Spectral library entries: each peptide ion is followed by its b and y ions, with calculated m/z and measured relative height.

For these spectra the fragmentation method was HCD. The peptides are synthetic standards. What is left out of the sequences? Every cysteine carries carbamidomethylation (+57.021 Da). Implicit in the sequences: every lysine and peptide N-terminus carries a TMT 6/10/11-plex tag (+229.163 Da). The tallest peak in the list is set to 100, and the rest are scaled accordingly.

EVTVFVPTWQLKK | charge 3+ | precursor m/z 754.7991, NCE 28
359.21	35	b1
367.27	5	y2²⁺
376.28	24	y1
423.81	8	y3²⁺
458.28	27	b2
487.84	12	y4²⁺
559.33	30	b3
580.88	18	y5²⁺
631.41	2	y6²⁺
658.40	58	b4
679.93	100	y7²⁺
729.47	16	y8²⁺
733.53	22	y2
803.00	17	y9²⁺
805.47	90	b5
846.62	22	y3
852.53	9	y10²⁺
903.06	12	y11²⁺
904.53	79	b6
944.06	10	b12²⁺
952.59	12	y12²⁺
974.68	18	y4
1001.59	4	b7
1102.63	8	b8
1160.76	12	y5
1261.80	8	y6
1358.86	68	y7
1416.77	3	b10
1457.92	6	y8
1529.86	2	b11
1604.99	6	y9

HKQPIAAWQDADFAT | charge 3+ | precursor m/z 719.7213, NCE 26
120.07	4	y1
191.10	8	y2
338.17	2	y3
426.78	5	b3²⁺
531.84	9	b5²⁺
567.36	12	b6²⁺
602.88	27	b7²⁺
695.92	18	b8²⁺
759.95	16	b9²⁺
817.46	14	b10²⁺
852.98	11	b11²⁺
910.50	100	b12²⁺
984.03	15	b13²⁺
1019.55	3	b14²⁺

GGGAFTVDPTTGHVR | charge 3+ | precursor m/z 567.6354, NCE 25
175.12	4	y1
274.19	2	y2
285.16	2	y5²⁺
335.69	2	y6²⁺
384.21	100	y7²⁺
401.23	26	b3
411.25	3	y3
441.73	33	y8²⁺
468.27	11	y4
472.27	22	b4
491.26	7	y9²⁺
541.78	4	y10²⁺
569.32	14	y5
619.34	46	b5
670.36	11	y6
714.36	2	b13²⁺
720.39	44	b6
767.42	77	y7
819.46	12	b7
882.44	35	y8
934.48	28	b8
981.51	5	y9

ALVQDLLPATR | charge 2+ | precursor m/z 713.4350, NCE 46
175.12	45	y1
276.17	8	y2
301.21	79	b1
347.20	3	y3
414.29	65	b2
444.26	36	y4
513.36	38	b3
557.34	9	y5
641.42	11	b4
670.42	46	y6
756.45	100	b5
785.45	5	y7
869.53	13	b6
913.51	4	y8
982.61	3	b7
1012.58	5	y9
1125.66	4	y10

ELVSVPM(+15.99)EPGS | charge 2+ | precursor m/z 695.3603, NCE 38
106.05	2	y1
163.07	12	y2
260.12	82	y3
359.21	18	b1
389.17	4	y4
472.30	31	b2
571.37	48	b3
633.25	8	y6
658.40	100	b4
757.47	61	b5
854.52	2	b6
1001.55	4	b7
1130.60	5	b8

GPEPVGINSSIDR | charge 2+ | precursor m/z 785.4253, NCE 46
175.12	100	y1
287.19	52	b1
290.15	13	y2
384.24	9	b2
403.23	6	y3
490.26	8	y4
513.29	76	b3
577.29	9	y5
610.34	16	b4
691.34	7	y6
709.41	16	b5
766.43	42	b6
804.42	3	y7
861.44	10	y8
879.51	3	b7
960.51	2	y9
993.56	2	b8
1057.56	19	y10
1283.66	2	y12

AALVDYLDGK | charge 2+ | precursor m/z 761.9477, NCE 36
301.21	21	b1
372.24	32	b2
376.28	10	y1
433.30	100	y2
485.33	32	b3
548.32	34	y3
584.40	19	b4
661.41	10	y4
699.42	51	b5
824.47	21	y5
862.49	18	b6
939.50	15	y6
975.57	14	b7
1038.57	11	y7
1090.60	31	b8
1147.62	1	b9
1151.65	5	y8
1222.69	7	y9

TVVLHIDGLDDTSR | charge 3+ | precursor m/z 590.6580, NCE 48
175.12	22	y1
262.15	5	y2
331.22	43	b1
363.20	33	y3
390.25	3	b5²⁺
430.29	89	b2
478.23	16	y4
529.35	100	b3
593.25	3	y5
642.44	33	b4
763.36	11	y7
878.39	5	y8
991.47	2	y9

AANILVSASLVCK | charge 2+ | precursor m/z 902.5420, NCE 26
301.21	24	b1
372.24	31	b2
376.28	29	y1
486.29	40	b3
536.31	56	y2
599.37	71	b4
635.37	30	y3
712.46	76	b5
748.46	13	y4
811.52	87	b6
835.49	39	y5
898.56	26	b7
906.53	31	y6
969.59	23	b8
993.56	100	y7
1056.63	11	b9
1092.63	55	y8
1169.71	10	b10
1205.71	52	y9
1268.78	24	b11
1318.80	12	y10
1428.81	7	b12
1432.84	16	y11
1503.88	13	y12

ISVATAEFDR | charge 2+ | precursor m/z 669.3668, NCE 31
175.12	100	y1
290.15	3	y2
343.25	46	b1
430.29	17	b2
437.21	28	y3
529.35	14	b3
566.26	2	y4
600.39	13	b4
637.29	3	y5
701.44	9	b5
738.34	4	y6
772.48	8	b6
809.38	8	y7
901.52	17	b7
908.45	4	y8
995.48	21	y9
1048.59	2	b8
1163.61	10	b9

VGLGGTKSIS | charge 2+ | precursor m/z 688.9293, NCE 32
329.24	68	b1
386.26	32	b2
499.34	35	b3
536.35	31	b7²⁺
556.37	15	b4
579.87	74	b8²⁺
613.39	7	b5
636.41	100	b9²⁺
663.42	10	y4
714.43	7	b6
764.47	5	y5
821.49	10	y6
878.51	36	y7
991.60	10	y8
1048.62	58	y9
1158.72	2	b8

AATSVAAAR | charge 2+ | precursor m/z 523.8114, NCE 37
175.12	100	y1
246.16	8	y2
301.21	22	b1
372.24	13	b2
388.23	8	y4
473.29	9	b3
487.30	7	y5
560.32	44	b4
574.33	13	y6
659.39	64	b5
675.38	18	y7
730.43	68	b6
746.42	41	y8
801.47	61	b7
872.50	28	b8